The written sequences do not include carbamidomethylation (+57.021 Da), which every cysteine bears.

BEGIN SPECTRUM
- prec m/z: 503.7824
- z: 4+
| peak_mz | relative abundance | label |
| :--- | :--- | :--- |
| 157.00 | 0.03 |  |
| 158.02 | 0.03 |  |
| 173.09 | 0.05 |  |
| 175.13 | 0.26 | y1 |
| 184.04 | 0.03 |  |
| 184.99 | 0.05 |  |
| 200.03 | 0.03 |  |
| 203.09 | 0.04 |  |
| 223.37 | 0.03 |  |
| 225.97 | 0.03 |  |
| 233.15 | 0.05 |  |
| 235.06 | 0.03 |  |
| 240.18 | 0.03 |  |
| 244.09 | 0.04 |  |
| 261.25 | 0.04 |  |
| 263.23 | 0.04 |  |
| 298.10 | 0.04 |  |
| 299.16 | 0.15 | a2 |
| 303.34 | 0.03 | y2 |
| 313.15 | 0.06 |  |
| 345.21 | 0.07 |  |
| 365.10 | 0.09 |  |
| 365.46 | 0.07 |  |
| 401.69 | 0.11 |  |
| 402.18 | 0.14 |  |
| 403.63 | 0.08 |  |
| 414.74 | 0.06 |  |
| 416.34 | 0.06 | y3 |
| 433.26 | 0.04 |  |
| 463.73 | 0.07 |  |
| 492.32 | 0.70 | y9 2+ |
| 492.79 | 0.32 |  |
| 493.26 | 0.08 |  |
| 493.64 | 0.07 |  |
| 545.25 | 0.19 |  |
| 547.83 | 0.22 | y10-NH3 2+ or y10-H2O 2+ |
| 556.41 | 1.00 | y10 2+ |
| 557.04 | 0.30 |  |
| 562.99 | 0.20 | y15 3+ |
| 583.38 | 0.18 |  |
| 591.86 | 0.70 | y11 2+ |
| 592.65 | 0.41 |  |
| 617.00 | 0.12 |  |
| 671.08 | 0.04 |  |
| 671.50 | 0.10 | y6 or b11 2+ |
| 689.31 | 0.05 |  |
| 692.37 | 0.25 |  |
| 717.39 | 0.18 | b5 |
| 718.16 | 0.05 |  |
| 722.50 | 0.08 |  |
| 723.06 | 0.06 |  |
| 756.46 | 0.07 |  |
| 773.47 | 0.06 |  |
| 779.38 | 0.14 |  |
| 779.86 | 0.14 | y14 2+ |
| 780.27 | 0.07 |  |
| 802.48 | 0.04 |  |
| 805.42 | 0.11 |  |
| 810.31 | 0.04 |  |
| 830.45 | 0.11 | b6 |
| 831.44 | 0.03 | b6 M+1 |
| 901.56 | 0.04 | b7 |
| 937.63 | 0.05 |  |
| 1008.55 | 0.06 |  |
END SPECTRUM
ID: YYKDFLAQGVRPSALKR [very high]
Modifications: none
Chemical formula: C93H146N26O24
Bonds covered: 9 of 16
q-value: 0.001
Observed mass: 2011.100 Da

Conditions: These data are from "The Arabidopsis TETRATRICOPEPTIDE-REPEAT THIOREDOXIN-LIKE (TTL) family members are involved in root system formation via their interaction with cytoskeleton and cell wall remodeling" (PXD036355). The sample was taken from Arabidopsis thaliana. Cleaved with trypsin. Spectrometer: Orbitrap Fusion. Fragment tolerance: 0.5 m/z.